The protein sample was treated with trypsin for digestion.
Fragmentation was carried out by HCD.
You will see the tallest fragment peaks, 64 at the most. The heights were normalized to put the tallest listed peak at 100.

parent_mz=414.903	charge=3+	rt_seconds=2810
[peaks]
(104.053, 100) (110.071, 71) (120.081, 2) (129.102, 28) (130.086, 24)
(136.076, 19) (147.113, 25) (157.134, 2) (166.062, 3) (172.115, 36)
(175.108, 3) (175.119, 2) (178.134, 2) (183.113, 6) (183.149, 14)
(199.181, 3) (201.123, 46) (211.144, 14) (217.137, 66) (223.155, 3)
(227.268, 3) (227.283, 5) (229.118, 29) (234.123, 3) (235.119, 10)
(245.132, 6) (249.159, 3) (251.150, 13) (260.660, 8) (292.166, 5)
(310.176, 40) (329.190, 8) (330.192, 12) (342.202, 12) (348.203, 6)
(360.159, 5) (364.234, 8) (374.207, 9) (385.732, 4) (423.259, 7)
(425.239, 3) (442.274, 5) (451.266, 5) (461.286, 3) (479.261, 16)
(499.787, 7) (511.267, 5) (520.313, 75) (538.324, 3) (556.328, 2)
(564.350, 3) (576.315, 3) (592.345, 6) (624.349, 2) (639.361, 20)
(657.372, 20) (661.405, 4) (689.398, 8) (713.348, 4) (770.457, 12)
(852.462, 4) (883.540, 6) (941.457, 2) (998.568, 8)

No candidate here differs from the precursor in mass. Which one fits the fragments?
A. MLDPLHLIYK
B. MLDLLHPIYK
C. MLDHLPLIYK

Option B, MLDLLHPIYK. Count of matched b and y ions: 10 for A, 16 for B and 10 for C.

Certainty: 0.99
Peak labels:
104.05 → immonium M
110.07 → immonium H
129.10 → y(1)-H2O
130.09 → y(1)-NH3
136.08 → immonium Y
147.11 → y(1)
183.15 → internal PI-CO
201.12 → internal LD-CO
211.14 → internal PI
217.14 → a(2)
223.16 → internal LH-CO
229.12 → internal LD
235.12 → internal HP
245.13 → b(2)
251.15 → internal LH
260.66 → y(4)++
292.17 → y(2)-H2O
310.18 → y(2)
329.19 → y(5)++
342.20 → internal LDL
348.20 → internal LHP
360.16 → b(3)
364.23 → internal LLH
374.21 → internal PIY
385.73 → y(6)++
423.26 → y(3)
442.27 → y(7)++
461.29 → internal LLHP
479.26 → internal DLLH
499.79 → y(8)++
511.27 → internal HPIY
520.31 → y(4)
556.33 → y(9)++
657.37 → y(5)
770.46 → y(6)
883.54 → y(7)
998.57 → y(8)